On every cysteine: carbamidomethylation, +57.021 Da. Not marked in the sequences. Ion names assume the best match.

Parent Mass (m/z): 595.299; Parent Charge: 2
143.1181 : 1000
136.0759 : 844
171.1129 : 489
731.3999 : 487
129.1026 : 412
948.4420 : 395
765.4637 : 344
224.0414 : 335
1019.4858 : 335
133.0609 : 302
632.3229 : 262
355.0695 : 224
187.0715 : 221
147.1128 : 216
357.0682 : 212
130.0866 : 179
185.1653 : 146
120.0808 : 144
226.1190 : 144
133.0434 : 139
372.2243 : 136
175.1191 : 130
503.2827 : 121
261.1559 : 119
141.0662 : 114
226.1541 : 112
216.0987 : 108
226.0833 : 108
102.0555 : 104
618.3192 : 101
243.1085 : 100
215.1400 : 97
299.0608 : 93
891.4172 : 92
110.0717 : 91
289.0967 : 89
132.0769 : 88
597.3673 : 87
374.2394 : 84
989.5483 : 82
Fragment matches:
147.1128 y1 +K
261.1559 y2 +N
374.2394 y3 +L
503.2827 y4 +E
632.3229 y5 +E
731.3999 y6 +V
891.4172 y7 +C
948.4420 y8 +G
1019.4858 y9 +A
171.1129 b2 +GI
129.1026 y1-H2O
130.0866 y1-NH3
143.1181 a2
289.0967 int AGC
102.0555 immonium E
133.0434 immonium C(cam)
Peptide candidates: {"GIAGCVEELNK": 0.99}
PTMs: only the fixed ones; Backbone bonds with an ion: 9 of 10; Protein: Uncharacterized protein (Tb10.61.0160, Q387Q4); Protein's organism: Trypanosoma brucei

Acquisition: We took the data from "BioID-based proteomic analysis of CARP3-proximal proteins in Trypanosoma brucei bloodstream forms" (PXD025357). The sample was prepared from Trypanosoma brucei. Sample details: material: cells; time: bloodstream form. The peptides result from digestion with trypsin. The measurements were made on Q Exactive. Note that fragments of known charge are reported as if singly charged.